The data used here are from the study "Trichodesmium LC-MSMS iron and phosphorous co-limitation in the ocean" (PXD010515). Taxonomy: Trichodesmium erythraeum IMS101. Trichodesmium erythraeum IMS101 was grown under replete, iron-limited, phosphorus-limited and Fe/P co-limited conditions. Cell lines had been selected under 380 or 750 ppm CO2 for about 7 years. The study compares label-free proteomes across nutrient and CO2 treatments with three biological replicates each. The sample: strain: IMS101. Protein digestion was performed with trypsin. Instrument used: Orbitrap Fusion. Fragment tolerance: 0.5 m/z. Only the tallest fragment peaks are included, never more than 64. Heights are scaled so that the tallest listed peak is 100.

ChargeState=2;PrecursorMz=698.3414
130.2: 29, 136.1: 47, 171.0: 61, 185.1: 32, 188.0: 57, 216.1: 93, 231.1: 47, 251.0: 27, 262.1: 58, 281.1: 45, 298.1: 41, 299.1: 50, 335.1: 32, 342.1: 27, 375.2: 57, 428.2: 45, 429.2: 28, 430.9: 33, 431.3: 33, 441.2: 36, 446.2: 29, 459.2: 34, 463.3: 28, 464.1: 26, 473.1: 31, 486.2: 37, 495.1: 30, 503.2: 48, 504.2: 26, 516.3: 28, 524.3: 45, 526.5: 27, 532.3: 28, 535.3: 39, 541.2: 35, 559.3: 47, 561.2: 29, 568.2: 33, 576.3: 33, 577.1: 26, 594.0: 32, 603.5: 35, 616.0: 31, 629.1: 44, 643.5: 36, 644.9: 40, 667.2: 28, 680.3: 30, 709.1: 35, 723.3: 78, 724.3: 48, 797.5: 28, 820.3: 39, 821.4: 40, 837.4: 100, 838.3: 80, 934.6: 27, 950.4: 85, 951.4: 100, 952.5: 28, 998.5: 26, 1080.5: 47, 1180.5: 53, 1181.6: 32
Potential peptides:
1. NTTEINGYQLDK [very strong]
Elemental formula: C59H94N16O23 | Calculated mass: 1394.6678 Da | Precursor mass error: +0.3 ppm | Explained intensity: 36% | Bonds covered: 7 of 11 | Taxon: Trichodesmium erythraeum
Ions assigned: 262.1 is y2, 375.2 is y3, 503.2 is y4, 723.3 is y6, 837.4 is y7, 950.4 is y8, 1180.5 is y10, 216.1 is b2, 446.2 is b4, 559.3 is b5, 299.1 is b3-H2O, 428.2 is b4-H2O, 541.2 is b5-H2O, 188.0 is a2, 136.1 is imm. Y, 724.3 is y6 13C, 1181.6 is y10 13C